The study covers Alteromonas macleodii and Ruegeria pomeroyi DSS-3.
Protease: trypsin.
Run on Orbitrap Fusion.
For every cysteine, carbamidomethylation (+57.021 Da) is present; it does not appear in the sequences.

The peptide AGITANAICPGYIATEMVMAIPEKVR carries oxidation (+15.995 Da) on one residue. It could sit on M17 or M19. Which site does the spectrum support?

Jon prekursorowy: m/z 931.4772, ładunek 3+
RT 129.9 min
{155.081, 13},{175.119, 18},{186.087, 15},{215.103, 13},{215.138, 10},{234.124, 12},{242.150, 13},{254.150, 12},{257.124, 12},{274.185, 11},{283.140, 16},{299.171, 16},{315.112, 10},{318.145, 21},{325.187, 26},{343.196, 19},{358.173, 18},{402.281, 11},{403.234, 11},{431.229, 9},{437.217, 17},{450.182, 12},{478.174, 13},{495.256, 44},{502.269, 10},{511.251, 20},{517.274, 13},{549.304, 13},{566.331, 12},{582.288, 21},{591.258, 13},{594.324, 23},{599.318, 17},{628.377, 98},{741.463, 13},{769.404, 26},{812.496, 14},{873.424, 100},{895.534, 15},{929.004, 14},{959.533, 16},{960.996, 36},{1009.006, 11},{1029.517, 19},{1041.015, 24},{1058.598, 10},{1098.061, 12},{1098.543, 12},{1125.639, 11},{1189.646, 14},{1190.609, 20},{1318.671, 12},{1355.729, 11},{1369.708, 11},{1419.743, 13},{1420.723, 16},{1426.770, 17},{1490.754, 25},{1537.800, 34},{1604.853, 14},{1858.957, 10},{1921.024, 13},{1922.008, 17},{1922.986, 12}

M19 accounts for y8+ at 959.533 and y9+ at 1058.598, which M17 cannot do. The modification sits at M19, so the peptide is AGITANAICPGYIATEMVM[+15.9949]AIPEKVR.

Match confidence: 99%
What each peak is: [(175.12, "y1+"), (242.15, "b3+"), (257.12, "internal ANA"), (274.19, "y2+"), (299.17, "internal NAI"), (315.11, "internal CPG"), (318.15, "internal PGY"), (325.19, "b4-H2O+"), (343.20, "b4+"), (358.17, "internal TANA"), (402.28, "y3+"), (431.23, "internal PGYI"), (478.17, "internal CPGY"), (502.27, "internal PGYIA"), (511.25, "b6-NH3+"), (582.29, "b7-NH3+"), (599.32, "b7+"), (628.38, "y5+"), (741.46, "y6+"), (812.50, "y7+"), (895.53, "y8-CH4SO+"), (929.00, "y17-CH4SO++"), (959.53, "y8+"), (961.00, "y17++"), (1041.02, "y18++"), (1058.60, "y9+"), (1125.64, "y10-CH4SO+"), (1189.65, "y10+"), (1318.67, "y11+"), (1355.73, "y12-CH4SO+"), (1419.74, "y12+"), (1426.77, "y13-CH4SO+"), (1490.75, "y13+"), (1921.02, "y17+")]